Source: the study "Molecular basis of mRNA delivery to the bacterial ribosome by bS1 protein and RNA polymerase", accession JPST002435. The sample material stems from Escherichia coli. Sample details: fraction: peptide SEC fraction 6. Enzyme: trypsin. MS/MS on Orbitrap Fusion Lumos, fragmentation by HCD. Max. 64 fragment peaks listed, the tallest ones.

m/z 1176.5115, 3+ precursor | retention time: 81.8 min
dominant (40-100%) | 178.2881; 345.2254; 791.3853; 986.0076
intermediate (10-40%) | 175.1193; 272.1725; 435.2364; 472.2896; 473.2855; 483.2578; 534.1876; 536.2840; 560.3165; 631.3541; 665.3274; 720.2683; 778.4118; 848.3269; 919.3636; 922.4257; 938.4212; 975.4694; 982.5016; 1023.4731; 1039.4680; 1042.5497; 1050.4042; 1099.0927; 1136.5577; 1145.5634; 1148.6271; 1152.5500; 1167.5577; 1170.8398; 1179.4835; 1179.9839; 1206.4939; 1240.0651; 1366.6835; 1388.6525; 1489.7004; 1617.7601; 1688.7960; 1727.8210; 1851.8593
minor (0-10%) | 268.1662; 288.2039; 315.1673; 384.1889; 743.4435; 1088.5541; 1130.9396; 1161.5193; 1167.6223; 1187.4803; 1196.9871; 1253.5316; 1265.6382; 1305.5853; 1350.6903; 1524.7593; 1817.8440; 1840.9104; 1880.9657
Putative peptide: GSMEEWQAMGVMNYEMESATLLTM[Oxidation]C[Carbamidomethyl]ASQGLR
Est. probability: 99%
Could also be: -
Molecular formula: C145H231N39O51S6
Precursor mass error: +3.4 ppm
Neutral mass: 3526.513 Da
Order not shown by the fragments: G1-E5, G10-V11, M12-E17, S18-A19
Peaks accounted for:
175.1193  y1
288.2039  y2
345.2254  y3
473.2855  y4
560.3165  y5
631.3541  y6
791.3853  y7
938.4212  y8
1039.4680  y9
1152.5500  y10
1265.6382  y11
1366.6835  y12
1524.7593  y14
1161.5193  y20 2+
534.1876  b5
720.2683  b6
848.3269  b7
919.3636  b8
1050.4042  b9
1206.4939  b11
975.4694  y9-CH4SO
1088.5541  y10-CH4SO
1170.8398  parent-NH3 3+